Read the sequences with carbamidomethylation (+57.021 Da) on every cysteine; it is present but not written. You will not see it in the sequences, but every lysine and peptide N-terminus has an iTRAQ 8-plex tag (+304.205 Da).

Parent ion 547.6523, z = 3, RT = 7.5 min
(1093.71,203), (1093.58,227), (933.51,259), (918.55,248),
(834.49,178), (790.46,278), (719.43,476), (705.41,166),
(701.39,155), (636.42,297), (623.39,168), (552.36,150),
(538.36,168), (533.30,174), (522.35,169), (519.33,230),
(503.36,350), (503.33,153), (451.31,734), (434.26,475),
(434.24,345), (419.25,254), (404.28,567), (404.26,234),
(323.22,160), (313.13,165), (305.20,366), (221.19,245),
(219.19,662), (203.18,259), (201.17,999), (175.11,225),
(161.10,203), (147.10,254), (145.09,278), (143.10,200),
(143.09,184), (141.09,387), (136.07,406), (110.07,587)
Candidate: VVSEAQSGGAK (0.99)
Modified residues: only the fixed ones; Elemental formula: C56[13C]14H121N19[15N]2O23; Error: -0.2 ppm; Bonds covered: 6 of 10; Order taken from the database: S3-E4, Q6-G9
Fragment assignments: y1 (451.31); y2 (522.35); b1 (404.28); b2 (503.36); b4 (719.43); b5 (790.46); y5-H2O (705.41)

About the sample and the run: The sample was taken from Arachis hypogaea. Experimental condition: run type: fraction series; material: shell; extract: high-pH reversed-phase peptide fraction; itraq channels: mixed treatment conditions. Proteins were subjected to digestion with trypsin. Spectrometer: TripleTOF 5600.